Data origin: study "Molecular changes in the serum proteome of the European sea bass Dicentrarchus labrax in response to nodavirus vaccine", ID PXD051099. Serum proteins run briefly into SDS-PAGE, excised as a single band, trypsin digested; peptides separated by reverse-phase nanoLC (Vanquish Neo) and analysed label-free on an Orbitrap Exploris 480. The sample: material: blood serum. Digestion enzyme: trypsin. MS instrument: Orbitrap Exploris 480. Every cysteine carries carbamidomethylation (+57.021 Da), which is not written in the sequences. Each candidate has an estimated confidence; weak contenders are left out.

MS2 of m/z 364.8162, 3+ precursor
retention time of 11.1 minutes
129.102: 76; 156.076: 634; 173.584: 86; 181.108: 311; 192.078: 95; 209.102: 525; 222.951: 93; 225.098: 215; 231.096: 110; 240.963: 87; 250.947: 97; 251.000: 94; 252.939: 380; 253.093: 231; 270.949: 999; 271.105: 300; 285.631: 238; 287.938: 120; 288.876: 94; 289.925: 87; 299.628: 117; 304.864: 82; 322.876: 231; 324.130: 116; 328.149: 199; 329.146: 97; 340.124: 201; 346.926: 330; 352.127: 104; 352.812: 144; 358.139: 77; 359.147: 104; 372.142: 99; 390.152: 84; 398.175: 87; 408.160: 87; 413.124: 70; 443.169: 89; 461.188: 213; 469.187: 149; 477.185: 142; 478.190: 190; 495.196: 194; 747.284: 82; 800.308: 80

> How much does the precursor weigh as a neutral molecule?
A neutral mass of 1091.427 Da follows from (m/z − 1.00728) × 3.

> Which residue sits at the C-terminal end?
Histidine, symbol H.

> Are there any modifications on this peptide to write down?
No modification to report.

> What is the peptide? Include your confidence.
HAHDHSHDH - 0.99

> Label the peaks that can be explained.
156.076 y1 | 209.102 b2 | 181.108 a2 | 271.105 y2 | 253.093 y2-H2O | 225.098 internal HS | 461.188 b4 | 340.124 internal DHS | 328.149 b3-H2O | 495.196 y4 | 478.190 y8²⁺ | 469.187 b8²⁺ | 477.185 y4-H2O | 299.628 b5²⁺ | 324.130 internal AHD | 231.096 b4²⁺ | 359.147 precursor-NH3³⁺ | 408.160 y3 | 173.584 b3²⁺ | 390.152 y3-H2O | 747.284 y6

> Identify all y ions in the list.
y1, y2, y3, y4, y6 and y8.

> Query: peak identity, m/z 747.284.
m/z 747.284 = y6; the last 6 residues (DHSHDH), charge 1+.

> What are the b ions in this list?
b2, b3, b4, b5 and b8.

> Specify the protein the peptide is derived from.
Cystatin fetuin-B-type domain-containing protein (A0A8P4G3X5), residues 340 to 348.